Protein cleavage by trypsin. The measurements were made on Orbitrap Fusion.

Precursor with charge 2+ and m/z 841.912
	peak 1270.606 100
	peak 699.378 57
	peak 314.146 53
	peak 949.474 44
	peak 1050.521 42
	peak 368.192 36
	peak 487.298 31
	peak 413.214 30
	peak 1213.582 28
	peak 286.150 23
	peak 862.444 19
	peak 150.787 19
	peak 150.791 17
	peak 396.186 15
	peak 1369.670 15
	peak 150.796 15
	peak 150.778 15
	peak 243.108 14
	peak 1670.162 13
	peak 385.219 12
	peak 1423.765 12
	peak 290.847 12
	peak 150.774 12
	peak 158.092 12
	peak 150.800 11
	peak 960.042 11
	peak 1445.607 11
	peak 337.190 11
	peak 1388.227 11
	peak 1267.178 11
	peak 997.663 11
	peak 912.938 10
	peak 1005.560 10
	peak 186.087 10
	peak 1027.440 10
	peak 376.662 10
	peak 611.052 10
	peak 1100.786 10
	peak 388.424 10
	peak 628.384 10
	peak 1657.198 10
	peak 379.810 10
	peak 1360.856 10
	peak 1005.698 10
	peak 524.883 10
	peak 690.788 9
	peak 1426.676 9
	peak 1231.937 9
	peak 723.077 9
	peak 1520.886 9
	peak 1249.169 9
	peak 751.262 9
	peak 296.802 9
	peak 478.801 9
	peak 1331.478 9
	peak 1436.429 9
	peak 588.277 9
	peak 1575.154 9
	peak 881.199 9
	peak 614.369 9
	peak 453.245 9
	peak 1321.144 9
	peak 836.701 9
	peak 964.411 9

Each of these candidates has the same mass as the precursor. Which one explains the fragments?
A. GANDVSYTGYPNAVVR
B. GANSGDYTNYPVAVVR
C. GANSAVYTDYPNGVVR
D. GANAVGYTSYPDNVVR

The peptide is GANAVGYTSYPDNVVR (D).

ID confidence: firm
Fragment matches: {"158.092": "y1-17", "186.087": "internal AN", "243.108": "b3", "286.150": "a4", "314.146": "b4", "385.219": "a5", "396.186": "b5-17", "413.214": "b5", "487.298": "y4", "699.378": "y6", "862.444": "y7", "949.474": "y8", "1050.521": "y9", "1213.582": "y10", "1270.606": "y11", "1369.670": "y12"}